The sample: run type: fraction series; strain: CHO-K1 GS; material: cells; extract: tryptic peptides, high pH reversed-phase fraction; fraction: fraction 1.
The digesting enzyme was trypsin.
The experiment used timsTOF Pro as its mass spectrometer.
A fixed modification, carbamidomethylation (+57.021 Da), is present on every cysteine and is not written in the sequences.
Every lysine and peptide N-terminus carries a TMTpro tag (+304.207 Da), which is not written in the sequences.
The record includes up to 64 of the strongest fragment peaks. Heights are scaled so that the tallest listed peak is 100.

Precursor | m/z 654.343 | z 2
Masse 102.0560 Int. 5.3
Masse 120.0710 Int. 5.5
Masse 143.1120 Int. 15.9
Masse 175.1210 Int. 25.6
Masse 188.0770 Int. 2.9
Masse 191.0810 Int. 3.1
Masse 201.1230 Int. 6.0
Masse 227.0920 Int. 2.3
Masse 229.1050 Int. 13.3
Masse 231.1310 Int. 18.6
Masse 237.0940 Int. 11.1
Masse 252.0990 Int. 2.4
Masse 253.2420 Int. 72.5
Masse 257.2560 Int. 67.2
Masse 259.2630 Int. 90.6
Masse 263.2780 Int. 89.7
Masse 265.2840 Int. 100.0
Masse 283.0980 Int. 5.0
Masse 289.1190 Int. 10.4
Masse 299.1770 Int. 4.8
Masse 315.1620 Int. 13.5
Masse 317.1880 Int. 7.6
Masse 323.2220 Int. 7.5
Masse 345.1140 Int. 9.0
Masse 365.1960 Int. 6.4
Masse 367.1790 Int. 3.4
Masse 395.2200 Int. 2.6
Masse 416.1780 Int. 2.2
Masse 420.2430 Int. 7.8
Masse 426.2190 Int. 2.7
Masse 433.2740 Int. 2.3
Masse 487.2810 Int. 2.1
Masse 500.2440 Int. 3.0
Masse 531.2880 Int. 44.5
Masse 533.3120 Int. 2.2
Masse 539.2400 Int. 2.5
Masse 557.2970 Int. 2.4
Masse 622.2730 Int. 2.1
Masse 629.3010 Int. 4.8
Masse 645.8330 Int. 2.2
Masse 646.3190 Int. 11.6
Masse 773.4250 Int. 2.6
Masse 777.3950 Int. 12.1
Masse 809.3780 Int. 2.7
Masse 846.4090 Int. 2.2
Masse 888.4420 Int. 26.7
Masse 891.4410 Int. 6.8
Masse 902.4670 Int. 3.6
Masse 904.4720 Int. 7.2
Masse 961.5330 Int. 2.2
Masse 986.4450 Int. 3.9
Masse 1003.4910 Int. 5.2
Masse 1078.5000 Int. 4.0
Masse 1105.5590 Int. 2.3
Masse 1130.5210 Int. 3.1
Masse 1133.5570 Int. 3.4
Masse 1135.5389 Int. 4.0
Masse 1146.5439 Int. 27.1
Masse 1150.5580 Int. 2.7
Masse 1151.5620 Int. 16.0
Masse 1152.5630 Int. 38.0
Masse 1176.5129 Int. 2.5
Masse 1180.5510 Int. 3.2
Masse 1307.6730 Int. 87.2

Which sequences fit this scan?
1. DLEDGGLER | high, 95%

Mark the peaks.
- 175.1210: y1 +R
- 531.2880: y5
- 646.3190: y6 +D
- 888.4420: y8 +LE
- 420.2430: b1 +D
- 777.3950: b4 +LED
- 891.4410: b6 +GG
- 1133.5570: b8 +LE
- 645.8330: prec-NH3²⁺
- 1307.6730: prec
- 102.0560: immonium E

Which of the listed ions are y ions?
y1, y5, y6 and y8.

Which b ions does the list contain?
b1, b4, b6 and b8.

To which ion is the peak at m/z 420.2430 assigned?
The peak at m/z 420.2430 is b1: the first residue (D), charge 1+.

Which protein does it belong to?
Epoxide hydrolase (LOC100758590, A0A8C2QP60), residues 339 to 347; it is shared, with other genes numbering 2.